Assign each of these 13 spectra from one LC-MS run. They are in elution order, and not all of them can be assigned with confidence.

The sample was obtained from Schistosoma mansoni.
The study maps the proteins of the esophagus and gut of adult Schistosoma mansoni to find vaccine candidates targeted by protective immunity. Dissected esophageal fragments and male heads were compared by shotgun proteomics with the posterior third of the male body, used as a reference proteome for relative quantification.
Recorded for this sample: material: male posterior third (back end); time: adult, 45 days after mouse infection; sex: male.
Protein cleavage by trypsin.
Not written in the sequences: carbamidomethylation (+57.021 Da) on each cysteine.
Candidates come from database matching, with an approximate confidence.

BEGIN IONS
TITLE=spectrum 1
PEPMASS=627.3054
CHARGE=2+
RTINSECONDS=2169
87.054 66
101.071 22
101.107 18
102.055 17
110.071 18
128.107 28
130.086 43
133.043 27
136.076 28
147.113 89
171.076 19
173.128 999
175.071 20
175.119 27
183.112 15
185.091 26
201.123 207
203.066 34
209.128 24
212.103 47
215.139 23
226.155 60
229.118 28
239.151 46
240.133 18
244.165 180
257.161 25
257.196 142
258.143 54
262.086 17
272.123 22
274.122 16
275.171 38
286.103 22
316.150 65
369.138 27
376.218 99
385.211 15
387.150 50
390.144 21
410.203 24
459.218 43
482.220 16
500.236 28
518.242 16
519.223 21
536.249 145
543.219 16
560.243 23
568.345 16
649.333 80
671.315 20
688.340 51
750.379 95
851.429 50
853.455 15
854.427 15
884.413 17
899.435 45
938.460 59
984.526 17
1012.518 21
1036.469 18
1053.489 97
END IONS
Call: SLDSTTLCTQK [0.99]
Modifications: only the fixed ones
Bonds covered: 9 of 10
Peak identities: 147.113 y1, 275.171 y2, 376.218 y3, 536.249 y4, 649.333 y5, 750.379 y6, 851.429 y7, 938.460 y8, 1053.489 y9, 201.123 b2, 316.150 b3, 130.086 y1-NH3, 257.161 y2-H2O, 258.143 y2-NH3, 518.242 y4-H2O, 519.223 y4-NH3, 1036.469 y9-NH3, 183.112 b2-H2O, 173.128 a2, 175.071 internal DS-CO, 203.066 internal DS, 215.139 internal TL, 229.118 internal LD, 262.086 internal CT, 274.122 internal LC, 390.144 internal CTQ, 101.071 immonium Q, 101.107 immonium K, 133.043 immonium C(cam)

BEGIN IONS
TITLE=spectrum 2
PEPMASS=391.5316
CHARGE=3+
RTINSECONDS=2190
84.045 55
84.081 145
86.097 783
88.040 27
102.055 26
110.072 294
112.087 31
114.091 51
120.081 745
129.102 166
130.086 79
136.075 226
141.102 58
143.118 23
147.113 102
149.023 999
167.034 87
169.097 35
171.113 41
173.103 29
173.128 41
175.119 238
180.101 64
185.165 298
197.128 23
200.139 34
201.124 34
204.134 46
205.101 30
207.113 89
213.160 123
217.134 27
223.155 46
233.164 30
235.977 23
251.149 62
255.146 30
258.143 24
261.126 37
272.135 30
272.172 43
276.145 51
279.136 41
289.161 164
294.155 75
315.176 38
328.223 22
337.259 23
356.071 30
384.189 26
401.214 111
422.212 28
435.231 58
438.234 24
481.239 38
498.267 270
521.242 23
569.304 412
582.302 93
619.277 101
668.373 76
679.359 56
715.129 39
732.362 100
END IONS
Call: FGVHLTNDNR [0.99]
Modifications: none
Bonds covered: 4 of 9
Peak identities: 175.119 y1, 289.161 y2, 619.277 y5, 732.362 y6, 272.135 y2-NH3, 294.155 internal GVH, 86.097 immonium L/I, 88.040 immonium D, 110.072 immonium H, 112.087 immonium R-NH3, 120.081 immonium F
Looks chimeric with: IVAPPER, 2+, precursor 391.23. Ions: 213.160 b2, 401.214 y3, 498.267 y4, 569.304 y5, 668.373 y6

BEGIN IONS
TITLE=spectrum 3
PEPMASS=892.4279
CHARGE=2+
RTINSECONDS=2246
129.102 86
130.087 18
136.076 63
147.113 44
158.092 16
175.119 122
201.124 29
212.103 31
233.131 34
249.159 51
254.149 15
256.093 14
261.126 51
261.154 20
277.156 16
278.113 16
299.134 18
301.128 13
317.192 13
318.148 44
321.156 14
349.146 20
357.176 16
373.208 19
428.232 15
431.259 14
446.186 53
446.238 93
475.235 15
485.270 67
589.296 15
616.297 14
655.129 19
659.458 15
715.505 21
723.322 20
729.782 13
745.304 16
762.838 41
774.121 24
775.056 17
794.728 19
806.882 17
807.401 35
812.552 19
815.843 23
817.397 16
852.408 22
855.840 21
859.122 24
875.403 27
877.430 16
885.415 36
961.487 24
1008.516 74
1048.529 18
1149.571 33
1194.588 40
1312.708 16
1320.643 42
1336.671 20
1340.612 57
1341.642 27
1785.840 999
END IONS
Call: M[Oxidation]LGMSVTSGAGSTSKPEK [0.90]
Modifications: oxidation on M1
Bonds covered: 7 of 17
Peak identities: 147.113 y1, 373.208 y3, 961.487 y10, 1048.529 y11, 1149.571 y12, 261.126 b2, 318.148 b3, 129.102 y1-H2O, 130.087 y1-NH3, 254.149 b3-CH4SO, 233.131 a2

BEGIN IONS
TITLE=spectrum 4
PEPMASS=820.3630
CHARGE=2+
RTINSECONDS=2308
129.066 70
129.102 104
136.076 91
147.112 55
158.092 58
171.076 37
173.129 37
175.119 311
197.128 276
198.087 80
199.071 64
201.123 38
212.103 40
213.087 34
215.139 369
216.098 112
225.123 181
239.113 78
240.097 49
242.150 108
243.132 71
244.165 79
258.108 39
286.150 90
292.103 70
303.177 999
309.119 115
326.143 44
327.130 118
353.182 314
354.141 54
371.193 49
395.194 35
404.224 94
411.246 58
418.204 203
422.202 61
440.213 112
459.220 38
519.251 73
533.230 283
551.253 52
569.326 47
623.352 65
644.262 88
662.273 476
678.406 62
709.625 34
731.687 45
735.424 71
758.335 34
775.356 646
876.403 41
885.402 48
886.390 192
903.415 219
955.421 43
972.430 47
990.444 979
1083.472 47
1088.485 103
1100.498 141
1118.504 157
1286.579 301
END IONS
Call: HTDPTPDEIDDASAR [0.90]
Modifications: none
Bonds covered: 7 of 14
Peak identities: 175.119 y1, 404.224 y4, 519.251 y5, 876.403 y8, 1088.485 y10, 1286.579 y12, 239.113 b2, 354.141 b3, 158.092 y1-NH3, 326.143 a3

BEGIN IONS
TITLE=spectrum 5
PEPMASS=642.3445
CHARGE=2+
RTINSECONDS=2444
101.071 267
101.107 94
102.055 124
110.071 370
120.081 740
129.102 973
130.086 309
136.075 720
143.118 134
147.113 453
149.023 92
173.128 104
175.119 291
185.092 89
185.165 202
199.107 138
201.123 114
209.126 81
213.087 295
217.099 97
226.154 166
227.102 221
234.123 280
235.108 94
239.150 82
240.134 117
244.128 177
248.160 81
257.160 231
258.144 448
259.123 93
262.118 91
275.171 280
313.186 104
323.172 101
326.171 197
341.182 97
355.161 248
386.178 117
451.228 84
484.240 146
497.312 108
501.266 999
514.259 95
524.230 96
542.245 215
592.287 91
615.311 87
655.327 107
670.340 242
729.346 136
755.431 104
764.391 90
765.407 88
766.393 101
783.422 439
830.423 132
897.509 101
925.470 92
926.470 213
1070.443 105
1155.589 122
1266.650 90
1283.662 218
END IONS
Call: KPDLSEIPEQK [0.99]
Modifications: none
Bonds covered: 8 of 10
Peak identities: 147.113 y1, 275.171 y2, 501.266 y4, 830.423 y7, 1155.589 y10, 226.154 b2, 341.182 b3, 670.340 b6, 783.422 b7, 129.102 y1-H2O, 130.086 y1-NH3, 257.160 y2-H2O, 258.144 y2-NH3, 484.240 y4-NH3, 209.126 b2-NH3, 323.172 b3-H2O, 765.407 b7-H2O, 766.393 b7-NH3, 101.107 a1, 313.186 a3, 755.431 a7, 326.171 internal PDL, 355.161 internal PEQ, 542.245 internal PDLSE, 655.327 internal PDLSEI, 101.071 immonium Q, 102.055 immonium E

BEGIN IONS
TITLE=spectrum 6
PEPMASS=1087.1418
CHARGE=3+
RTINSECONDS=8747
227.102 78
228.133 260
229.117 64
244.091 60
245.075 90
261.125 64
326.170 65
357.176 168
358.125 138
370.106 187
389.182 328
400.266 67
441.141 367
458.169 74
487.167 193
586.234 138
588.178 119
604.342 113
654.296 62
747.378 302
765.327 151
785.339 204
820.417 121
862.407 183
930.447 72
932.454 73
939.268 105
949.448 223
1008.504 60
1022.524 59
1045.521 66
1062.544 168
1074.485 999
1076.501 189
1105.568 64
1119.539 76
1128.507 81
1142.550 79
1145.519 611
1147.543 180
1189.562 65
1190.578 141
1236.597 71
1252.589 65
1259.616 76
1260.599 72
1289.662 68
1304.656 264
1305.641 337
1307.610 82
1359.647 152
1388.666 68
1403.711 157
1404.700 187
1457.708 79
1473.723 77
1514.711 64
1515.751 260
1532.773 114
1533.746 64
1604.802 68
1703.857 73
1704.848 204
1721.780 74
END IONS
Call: NNDDDQYIWESSAGGTFTIAPDDSEMPKR [0.60] or another sequence or form [0.40]
Peak identities: 400.266 y3, 747.378 y6, 862.407 y7, 1074.485 y9, 1145.519 y10, 1359.647 y12

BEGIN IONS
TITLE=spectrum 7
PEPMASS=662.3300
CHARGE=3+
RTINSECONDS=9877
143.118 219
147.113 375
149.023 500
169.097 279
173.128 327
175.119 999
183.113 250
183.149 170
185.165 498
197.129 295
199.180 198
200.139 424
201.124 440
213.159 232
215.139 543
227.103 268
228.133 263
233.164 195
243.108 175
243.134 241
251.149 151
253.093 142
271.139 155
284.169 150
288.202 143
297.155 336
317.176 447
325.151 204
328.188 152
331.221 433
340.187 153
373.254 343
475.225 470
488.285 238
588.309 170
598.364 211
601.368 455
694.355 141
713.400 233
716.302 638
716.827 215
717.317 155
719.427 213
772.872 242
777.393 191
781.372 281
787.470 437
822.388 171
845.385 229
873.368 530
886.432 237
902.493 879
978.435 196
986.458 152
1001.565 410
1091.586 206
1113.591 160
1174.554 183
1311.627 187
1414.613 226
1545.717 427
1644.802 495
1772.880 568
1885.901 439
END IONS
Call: VNGAVISYWFCELDRR [0.90]
Modifications: only the fixed ones
Bonds covered: 6 of 15
Peak identities: 175.119 y1, 331.221 y2, 772.872 y11++, 886.432 y14++, 1885.901 y15, 271.139 b3, 978.435 y7-NH3, 1414.613 y10-NH3, 325.151 b4-NH3

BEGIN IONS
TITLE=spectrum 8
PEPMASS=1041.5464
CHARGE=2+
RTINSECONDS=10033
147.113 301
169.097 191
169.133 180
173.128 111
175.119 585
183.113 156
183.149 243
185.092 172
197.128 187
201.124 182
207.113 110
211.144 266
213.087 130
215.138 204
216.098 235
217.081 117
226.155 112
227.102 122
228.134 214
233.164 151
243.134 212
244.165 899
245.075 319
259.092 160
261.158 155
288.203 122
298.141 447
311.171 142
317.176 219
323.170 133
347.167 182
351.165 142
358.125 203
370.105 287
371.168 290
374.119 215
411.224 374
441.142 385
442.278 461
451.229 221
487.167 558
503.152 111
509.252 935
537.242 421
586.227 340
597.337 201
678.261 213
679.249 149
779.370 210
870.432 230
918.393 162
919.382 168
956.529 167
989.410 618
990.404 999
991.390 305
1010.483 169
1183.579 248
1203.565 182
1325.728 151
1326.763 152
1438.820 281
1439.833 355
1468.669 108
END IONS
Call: LPAELM[Oxidation]AQFTTLEYTIPK [0.90]
Modifications: oxidation on M6
Bonds covered: 5 of 17
Peak identities: 147.113 y1, 244.165 y2, 211.144 b2, 411.224 b4, 870.432 b8, 226.155 y2-H2O, 183.149 a2

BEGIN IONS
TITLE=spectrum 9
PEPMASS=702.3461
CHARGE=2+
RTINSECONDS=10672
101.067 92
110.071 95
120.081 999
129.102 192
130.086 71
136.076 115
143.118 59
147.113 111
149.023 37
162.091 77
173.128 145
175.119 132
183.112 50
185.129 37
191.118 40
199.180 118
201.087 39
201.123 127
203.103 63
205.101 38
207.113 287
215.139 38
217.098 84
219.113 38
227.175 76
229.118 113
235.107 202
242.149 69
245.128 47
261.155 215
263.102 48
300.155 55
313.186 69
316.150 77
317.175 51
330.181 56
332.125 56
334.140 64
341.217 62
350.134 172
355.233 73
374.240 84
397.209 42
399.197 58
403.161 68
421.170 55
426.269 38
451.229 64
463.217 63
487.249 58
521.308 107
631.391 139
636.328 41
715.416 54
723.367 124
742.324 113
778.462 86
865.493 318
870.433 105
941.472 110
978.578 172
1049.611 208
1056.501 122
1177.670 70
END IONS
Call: FSLDAFSDFLNK [0.99]
Modifications: none
Bonds covered: 10 of 11
Peak identities: 147.113 y1, 261.155 y2, 374.240 y3, 521.308 y4, 636.328 y5, 723.367 y6, 870.433 y7, 941.472 y8, 1056.501 y9, 235.107 b2, 463.217 b4, 129.102 y1-H2O, 130.086 y1-NH3, 217.098 b2-H2O, 330.181 b3-H2O, 207.113 a2, 173.128 internal SL-CO, 183.112 internal SL-H2O, 191.118 internal AF-CO, 201.123 internal SL, 219.113 internal AF, 229.118 internal LD, 263.102 internal DF, 300.155 internal LDA, 316.150 internal SLD, 332.125 internal FSD-H2O, 334.140 internal DAF, 350.134 internal FSD, 421.170 internal DAFS, 120.081 immonium F

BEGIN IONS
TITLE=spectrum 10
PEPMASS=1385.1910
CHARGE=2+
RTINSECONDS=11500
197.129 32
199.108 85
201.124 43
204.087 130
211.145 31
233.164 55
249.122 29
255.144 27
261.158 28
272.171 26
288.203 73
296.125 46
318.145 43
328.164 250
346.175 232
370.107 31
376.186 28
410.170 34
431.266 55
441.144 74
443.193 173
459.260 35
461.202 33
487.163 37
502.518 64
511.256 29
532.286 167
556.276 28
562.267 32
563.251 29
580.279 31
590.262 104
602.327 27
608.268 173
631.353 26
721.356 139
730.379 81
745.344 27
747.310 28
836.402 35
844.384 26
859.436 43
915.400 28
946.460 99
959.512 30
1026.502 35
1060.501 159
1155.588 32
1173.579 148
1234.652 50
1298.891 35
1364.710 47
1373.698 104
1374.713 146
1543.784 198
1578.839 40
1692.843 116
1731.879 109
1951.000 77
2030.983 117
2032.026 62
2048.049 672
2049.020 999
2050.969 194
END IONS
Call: FDPTFIPGYSTGLSIINSEQNAELR [0.99]
Modifications: none
Bonds covered: 13 of 24
Peak identities: 288.203 y2, 602.327 y5, 730.379 y6, 859.436 y7, 946.460 y8, 1060.501 y9, 1173.579 y10, 1373.698 y12, 1543.784 y14, 1731.879 y16, 2049.020 y19, 461.202 b4, 608.268 b5, 721.356 b6, 1155.588 y10-H2O, 2030.983 y19-H2O, 2032.026 y19-NH3, 443.193 b4-H2O, 590.262 b5-H2O, 580.279 a5, 199.108 internal PT, 201.124 internal LS, 211.145 internal IP, 233.164 internal FI-CO, 249.122 internal TF, 261.158 internal FI, 318.145 internal PGY, 328.164 internal PTF-H2O, 346.175 internal PTF, 459.260 internal PTFI, 1374.713 y12 isotope

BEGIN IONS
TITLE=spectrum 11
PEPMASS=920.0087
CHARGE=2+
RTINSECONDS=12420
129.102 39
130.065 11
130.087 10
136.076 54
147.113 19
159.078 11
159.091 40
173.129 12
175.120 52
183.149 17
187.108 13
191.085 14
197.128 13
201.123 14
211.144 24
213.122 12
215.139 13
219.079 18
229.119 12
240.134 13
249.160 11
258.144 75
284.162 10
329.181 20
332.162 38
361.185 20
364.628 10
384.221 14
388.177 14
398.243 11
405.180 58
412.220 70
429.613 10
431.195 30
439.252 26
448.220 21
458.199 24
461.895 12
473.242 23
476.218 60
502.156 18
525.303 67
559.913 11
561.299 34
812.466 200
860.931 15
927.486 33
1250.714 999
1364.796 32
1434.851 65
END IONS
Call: SGLM[Oxidation]ALPLIDLTYIFR [0.90]
Modifications: oxidation on M4
Bonds covered: 7 of 15
Peak identities: 175.120 y1, 812.466 y6, 927.486 y7, 1250.714 y10, 1434.851 y12, 258.144 b3, 405.180 b4, 476.218 b5, 240.134 b3-H2O, 412.220 b5-CH4SO, 458.199 b5-H2O, 525.303 b6-CH4SO, 448.220 a5, 183.149 internal LP-CO, 191.085 internal M[Oxidation]A-CO, 197.128 internal LT-H2O, 201.123 internal ID-CO, 211.144 internal LP, 215.139 internal LT, 219.079 internal M[Oxidation]A, 229.119 internal ID, 332.162 internal LM[Oxidation]A, 439.252 internal PLID, 136.076 immonium Y

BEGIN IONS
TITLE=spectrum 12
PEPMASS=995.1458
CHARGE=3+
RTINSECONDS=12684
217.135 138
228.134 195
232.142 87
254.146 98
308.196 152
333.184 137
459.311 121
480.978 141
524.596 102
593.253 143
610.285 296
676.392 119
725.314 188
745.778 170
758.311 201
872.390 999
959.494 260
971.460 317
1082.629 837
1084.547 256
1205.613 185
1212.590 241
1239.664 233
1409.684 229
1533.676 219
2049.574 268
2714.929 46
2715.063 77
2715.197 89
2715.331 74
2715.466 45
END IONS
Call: NLYDIFSQYGNIEDVQLVFDNYTGR [0.90]
Modifications: none
Bonds covered: 9 of 24
Peak identities: 232.142 y2, 333.184 y3, 610.285 y5, 725.314 y6, 872.390 y7, 971.460 y8, 1084.547 y9, 1212.590 y10, 228.134 b2, 1409.684 y12-NH3

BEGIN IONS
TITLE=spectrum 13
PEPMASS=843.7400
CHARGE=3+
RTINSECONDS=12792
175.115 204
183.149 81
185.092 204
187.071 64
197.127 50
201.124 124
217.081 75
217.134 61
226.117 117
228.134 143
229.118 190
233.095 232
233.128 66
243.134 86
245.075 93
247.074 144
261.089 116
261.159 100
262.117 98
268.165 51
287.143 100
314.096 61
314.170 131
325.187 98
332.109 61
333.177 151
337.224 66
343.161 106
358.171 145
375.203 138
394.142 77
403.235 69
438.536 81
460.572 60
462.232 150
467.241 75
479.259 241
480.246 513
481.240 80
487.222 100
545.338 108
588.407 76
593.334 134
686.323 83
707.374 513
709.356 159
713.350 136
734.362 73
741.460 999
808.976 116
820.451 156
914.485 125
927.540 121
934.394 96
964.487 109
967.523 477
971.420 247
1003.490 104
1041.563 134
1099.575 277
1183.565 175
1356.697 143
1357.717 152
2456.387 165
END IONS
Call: EMLDESPGPLNFTMFINLFGEK [0.90]
Modifications: none
Bonds covered: 7 of 21
Peak identities: 333.177 y3, 480.246 y4, 593.334 y5, 707.374 y6, 820.451 y7, 967.523 y8, 261.089 b2, 462.232 y4-H2O, 233.095 a2, 268.165 internal GPL, 314.096 internal DES-H2O, 325.187 internal PLN, 332.109 internal DES, 375.203 internal LNF, 479.259 internal PGPLN